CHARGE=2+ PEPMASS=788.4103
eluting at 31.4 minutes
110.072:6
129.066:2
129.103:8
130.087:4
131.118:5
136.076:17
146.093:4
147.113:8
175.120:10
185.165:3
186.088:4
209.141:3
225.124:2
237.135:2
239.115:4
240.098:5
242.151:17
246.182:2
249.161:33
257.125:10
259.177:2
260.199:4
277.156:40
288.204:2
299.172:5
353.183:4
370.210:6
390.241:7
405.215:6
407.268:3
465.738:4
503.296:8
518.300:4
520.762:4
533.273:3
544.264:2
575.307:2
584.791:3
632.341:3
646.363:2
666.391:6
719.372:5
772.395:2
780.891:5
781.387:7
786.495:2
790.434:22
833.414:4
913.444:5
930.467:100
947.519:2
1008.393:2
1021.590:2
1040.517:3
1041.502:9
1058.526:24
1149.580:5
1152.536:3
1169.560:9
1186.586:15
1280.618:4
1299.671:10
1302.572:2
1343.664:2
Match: IYLQQPNSESQLR
Est. probability: 0.99
Next best: none
Mods: none | Mass error: +0.5 ppm | Explained intensity: 71% | Cleavages seen: 10 of 12 | Neutral mass: 1574.806 Da | Order not fixed by the main ion series: I1-Y2, S10-Q11
Peak assignments:
y8 930.47
b2 277.16
a2 249.16
y9 1058.53
Y immonium 136.08
internal LQ 242.15
y10 1186.59
y1 175.12
internal QQ 257.13
y11 1299.67
y9-NH3 1041.50
y10-NH3 1169.56
y4 503.30
b3 390.24
internal LQQ 370.21
internal YLQ 405.22
y8-NH3 913.44
y6 719.37
y9-H2O(2+) 520.76
y7 833.41
b4 518.30
y8(2+) 465.74
y9-H2O 1040.52
y10-H2O(2+) 584.79
y5 632.34
internal YLQQ 533.27
y2 288.20
b5 646.36

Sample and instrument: The protease used was trypsin. Fragmented using HCD.